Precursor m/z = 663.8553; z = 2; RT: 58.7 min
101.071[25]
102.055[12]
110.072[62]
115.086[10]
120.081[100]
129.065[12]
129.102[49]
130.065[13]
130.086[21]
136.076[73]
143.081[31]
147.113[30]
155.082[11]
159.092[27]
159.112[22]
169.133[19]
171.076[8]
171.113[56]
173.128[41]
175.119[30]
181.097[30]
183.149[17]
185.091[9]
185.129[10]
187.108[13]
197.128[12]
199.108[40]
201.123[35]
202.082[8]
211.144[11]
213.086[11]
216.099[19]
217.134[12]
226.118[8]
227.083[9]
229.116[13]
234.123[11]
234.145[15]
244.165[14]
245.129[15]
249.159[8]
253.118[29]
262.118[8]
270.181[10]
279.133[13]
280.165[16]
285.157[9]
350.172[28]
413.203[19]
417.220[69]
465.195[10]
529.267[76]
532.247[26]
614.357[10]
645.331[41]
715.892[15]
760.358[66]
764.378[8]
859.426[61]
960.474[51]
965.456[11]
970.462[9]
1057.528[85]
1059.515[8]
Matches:
1. LGVPTVDLDGQGR [near certain]
Elemental formula: C56H95N17O20
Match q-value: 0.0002
Protein: RNA helicase aquarius (salsa, Q7KSN8)
Residues: 1142-1154
Peak annotations: y(10) = 1057.528 | y(10)²⁺ = 529.267 | y(4) = 417.220 | y(7) = 760.358 | y(8) = 859.426 | b(2) = 171.113 | y(9) = 960.474 | y(6) = 645.331 | y(1) = 175.119 | y(5) = 532.247 | imm. Q = 101.071 | PTVD internal = 413.203 | b(3) = 270.181

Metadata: The sample was obtained from Drosophila melanogaster. Proteolysis was carried out with trypsin. Fragmentation: HCD; instrument: Q Exactive.